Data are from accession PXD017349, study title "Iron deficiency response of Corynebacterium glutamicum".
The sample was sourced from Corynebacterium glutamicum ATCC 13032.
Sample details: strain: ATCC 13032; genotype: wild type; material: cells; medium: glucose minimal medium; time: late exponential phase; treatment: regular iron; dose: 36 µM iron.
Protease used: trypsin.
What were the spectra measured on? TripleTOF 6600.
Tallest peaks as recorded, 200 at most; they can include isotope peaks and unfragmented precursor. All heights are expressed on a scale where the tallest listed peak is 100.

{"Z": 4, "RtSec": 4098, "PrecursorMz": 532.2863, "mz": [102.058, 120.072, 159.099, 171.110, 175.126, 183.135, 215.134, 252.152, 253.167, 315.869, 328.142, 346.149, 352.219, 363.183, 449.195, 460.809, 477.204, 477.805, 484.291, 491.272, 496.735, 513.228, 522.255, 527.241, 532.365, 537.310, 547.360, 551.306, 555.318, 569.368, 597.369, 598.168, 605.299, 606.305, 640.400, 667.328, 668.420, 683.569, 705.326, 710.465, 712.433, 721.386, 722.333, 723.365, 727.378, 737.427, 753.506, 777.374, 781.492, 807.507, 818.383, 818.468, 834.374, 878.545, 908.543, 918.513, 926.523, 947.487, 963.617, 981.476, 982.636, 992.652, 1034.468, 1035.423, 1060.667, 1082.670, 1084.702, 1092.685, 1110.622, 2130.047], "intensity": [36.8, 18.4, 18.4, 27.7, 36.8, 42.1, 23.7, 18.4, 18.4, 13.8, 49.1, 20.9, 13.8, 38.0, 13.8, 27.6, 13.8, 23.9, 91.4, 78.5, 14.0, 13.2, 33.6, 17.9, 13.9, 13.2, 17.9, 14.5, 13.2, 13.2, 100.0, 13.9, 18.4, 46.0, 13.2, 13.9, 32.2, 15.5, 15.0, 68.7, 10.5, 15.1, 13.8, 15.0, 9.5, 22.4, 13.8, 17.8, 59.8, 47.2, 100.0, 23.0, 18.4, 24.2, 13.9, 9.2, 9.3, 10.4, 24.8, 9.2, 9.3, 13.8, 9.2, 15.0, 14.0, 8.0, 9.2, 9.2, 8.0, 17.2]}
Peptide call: TPLLVRLDAISEPDDKGMR - 0.90
Modifications: none
Monoisotopic mass: 2125.1201 Da
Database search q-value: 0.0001
Protein: Pyruvate carboxylase (Cgl0689, H7C7K2)
Species: Corynebacterium glutamicum
Observed mass: 2125.116 Da
Explained peaks:
a(2)+: 171.110
y(3)-NH3+: 346.149
y(3)+: 363.183
int. VRLD: 484.291
y(4)+: 491.272
y(5)+: 606.305
y(7)+: 818.383
b(8)+: 908.543
y(9)+: 1034.468
b(10)+: 1092.685